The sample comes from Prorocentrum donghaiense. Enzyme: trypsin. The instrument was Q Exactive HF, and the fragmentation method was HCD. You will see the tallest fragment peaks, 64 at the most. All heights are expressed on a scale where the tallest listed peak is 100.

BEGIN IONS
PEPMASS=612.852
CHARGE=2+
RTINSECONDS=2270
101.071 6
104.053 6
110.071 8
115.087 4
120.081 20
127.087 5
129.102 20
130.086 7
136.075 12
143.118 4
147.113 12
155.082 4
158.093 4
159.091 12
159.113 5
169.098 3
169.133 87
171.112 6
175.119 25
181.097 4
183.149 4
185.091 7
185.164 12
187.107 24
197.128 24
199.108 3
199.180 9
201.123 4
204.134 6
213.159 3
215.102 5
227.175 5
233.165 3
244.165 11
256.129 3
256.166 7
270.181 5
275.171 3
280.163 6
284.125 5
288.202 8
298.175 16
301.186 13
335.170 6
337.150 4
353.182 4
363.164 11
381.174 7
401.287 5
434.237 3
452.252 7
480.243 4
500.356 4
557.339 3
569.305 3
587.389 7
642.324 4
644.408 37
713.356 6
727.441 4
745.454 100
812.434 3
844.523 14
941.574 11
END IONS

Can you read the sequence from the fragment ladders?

The neutral mass calculated from the precursor m/z 612.852 and charge 2+ is 1223.689 Da.

y series, read from the C-terminus, starting from water plus a proton (19.018):
y1 175.119: +156.101 = R
y2 288.202: +113.083 = L/I
y3 401.287: +113.085 = L/I
y4 500.356: +99.069 = V
y5 587.389: +87.033 = S
y6 644.408: +57.019 = G
y7 745.454: +101.046 = T
y8 844.523: +99.069 = V
y9 941.574: +97.051 = P
Remaining mass between the last y ion and MH+: 283.12 = a gap consistent with P + W

We read the b series from the N-terminus, starting from a proton (1.007):
b 284.125: +283.118 = a gap consistent with P + W
b 381.174: +97.049 = P
b 480.243: +99.069 = V

These steps get as far as <gap 283.118>PVTGSVLLR, leaving the gaps open. Any L could be I.

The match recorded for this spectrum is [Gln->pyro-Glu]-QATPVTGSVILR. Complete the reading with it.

The gap of 283.118 is [Gln->pyro-Glu]-QAT, calculated 283.117.
Peptide mass: 1223.687 Da (calculated).

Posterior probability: 99%
Fragment assignments: y1 (175.119), y2 (288.202), y3 (401.287), y4 (500.356), y5 (587.389), y6 (644.408), y7 (745.454), y8 (844.523), y9 (941.574), y11^2 (557.339), b3 (284.125), b4 (381.174), b5 (480.243), y1-NH3 (158.093), y7-H2O (727.441), b4-H2O (363.164), a2 (155.082), a3 (256.129), a4 (353.182), a5 (452.252), int TPV-H2O (280.163), int TPV (298.175), Imm-Q (101.071)